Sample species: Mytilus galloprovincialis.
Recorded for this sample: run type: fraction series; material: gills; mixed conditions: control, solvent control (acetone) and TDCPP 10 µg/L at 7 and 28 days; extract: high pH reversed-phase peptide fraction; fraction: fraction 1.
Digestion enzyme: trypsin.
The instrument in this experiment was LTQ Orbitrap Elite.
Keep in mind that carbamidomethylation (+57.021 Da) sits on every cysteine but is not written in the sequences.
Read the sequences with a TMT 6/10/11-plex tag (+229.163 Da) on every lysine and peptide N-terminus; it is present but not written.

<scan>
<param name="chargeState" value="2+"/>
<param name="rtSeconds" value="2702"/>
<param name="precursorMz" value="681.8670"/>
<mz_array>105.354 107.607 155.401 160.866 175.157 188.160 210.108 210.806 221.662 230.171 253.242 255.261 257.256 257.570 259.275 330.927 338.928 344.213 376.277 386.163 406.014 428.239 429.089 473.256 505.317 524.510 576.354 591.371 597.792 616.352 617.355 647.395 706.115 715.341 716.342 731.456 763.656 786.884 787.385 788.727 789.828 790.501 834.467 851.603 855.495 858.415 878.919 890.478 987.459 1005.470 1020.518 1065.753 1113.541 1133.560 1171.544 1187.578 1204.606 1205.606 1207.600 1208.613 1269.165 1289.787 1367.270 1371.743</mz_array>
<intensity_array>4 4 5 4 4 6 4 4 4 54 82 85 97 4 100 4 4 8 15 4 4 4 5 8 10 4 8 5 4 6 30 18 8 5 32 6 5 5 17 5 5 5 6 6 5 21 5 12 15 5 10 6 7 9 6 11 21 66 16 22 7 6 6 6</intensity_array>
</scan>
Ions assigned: 376.277 = y(1) +K, 505.317 = y(2) +E, 576.354 = y(3) +A, 647.395 = y(4) +A, 890.478 = y(7) +GAD, 344.213 = b(1) +N, 473.256 = b(2) +E, 716.342 = b(5) +GAD, 787.385 = b(6) +A, 858.415 = b(7) +A, 987.459 = b(8) +E, 230.171 = tag ion
Best match: NEGADAAEK
Confidence in the match: 0.99
PTMs: only the fixed ones | Theoretical neutral mass: 1361.7193 Da | Mass error: +0.1 ppm | Matched intensity: 23% | Protein match: Dolichyl-diphosphooligosaccharide--protein glycosyltransferase subunit 1 (MGAL_10B066712, A0A8B6DCU4) | Residues: 235-243 | Organism: Mytilus galloprovincialis | Neutral mass: 1361.719 Da